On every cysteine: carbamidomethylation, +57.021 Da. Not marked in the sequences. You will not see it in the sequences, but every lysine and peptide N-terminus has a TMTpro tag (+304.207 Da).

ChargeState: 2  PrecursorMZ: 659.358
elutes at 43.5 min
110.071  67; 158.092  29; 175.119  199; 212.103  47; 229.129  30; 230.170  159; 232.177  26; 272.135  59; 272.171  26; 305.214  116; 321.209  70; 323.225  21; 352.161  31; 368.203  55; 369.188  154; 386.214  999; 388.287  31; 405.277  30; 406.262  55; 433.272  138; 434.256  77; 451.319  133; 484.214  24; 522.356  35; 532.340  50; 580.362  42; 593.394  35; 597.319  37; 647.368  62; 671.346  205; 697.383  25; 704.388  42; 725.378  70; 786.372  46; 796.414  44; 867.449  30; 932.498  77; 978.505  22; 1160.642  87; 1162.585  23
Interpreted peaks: y3 386.214; y6 671.346; y1 175.119; y3-NH3 369.188; b1 433.272; cleaved tag 305.214; b6 932.498; b3 647.368; y2-NH3 272.135; y3-H2O 368.203; b2 532.340; PN internal 212.103; y7 786.372; b4 704.388; a1 405.277; y1-NH3 158.092; y4-NH3 484.214
Sequence: QVN(deam)GIDPNR, 0.99
Theoretical neutral mass: 1316.7009 Da; Explained intensity: 66%; Cleavages seen: 6 of 8; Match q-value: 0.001; Taxon: Mus musculus; Precursor neutral mass: 1316.701 Da

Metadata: Sample origin: Mus musculus. Enzymatic digestion was performed using trypsin. The instrument used was Orbitrap Fusion Lumos.